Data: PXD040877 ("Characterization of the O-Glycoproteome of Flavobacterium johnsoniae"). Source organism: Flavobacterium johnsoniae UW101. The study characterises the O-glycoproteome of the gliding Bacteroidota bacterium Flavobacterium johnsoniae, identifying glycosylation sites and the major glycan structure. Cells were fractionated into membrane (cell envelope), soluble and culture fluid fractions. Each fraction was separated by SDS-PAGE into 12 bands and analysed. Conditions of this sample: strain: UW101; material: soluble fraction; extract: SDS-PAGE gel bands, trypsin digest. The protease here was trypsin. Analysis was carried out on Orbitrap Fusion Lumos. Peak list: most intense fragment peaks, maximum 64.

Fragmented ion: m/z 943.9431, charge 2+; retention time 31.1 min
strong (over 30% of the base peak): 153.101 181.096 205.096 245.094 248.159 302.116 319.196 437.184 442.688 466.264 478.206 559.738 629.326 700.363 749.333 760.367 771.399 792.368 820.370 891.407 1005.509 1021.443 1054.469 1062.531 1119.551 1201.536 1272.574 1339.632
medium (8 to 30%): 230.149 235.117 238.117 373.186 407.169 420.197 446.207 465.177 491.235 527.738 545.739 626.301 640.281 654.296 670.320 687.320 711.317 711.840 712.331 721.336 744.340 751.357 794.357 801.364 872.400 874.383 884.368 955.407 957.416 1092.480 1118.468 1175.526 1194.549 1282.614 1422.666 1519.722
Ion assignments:
ion	m/z
y2	248.16
y3	319.20
y4	466.26
y5	629.33
y6	700.36
y7	771.40
y9	1005.51
y10	1062.53
y11	1119.55
y12	1282.61
y13	1339.63
y13²⁺	670.32
y15²⁺	792.37
b2	205.10
b14²⁺	711.32
b16²⁺	820.37
y2-H2O	230.15
y14-CH4SO	1422.67
y15-CH4SO	1519.72
y15-CH4SO²⁺	760.37
PM[Oxidation]G internal	302.12
PM[Oxidation]GY internal	465.18
PHAAYF internal	687.32
Best hit: FGVPM[Oxidation]GYGGPHAAYFATK (prob. 0.99)
Modified residues: oxidation on M5
Elemental formula: C89H123N21O23S
Monoisotopic mass: 1885.8821 Da
Precursor mass error: -5.6 ppm
Bonds covered: 13 of 17
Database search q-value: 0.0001
From protein: Glycine dehydrogenase (decarboxylating) (gcvP, A5FMT0)
Measured neutral mass: 1885.872 Da
Residues whose order the peaks leave open: F1-G2, P4-M5, P10-H11, T17-K18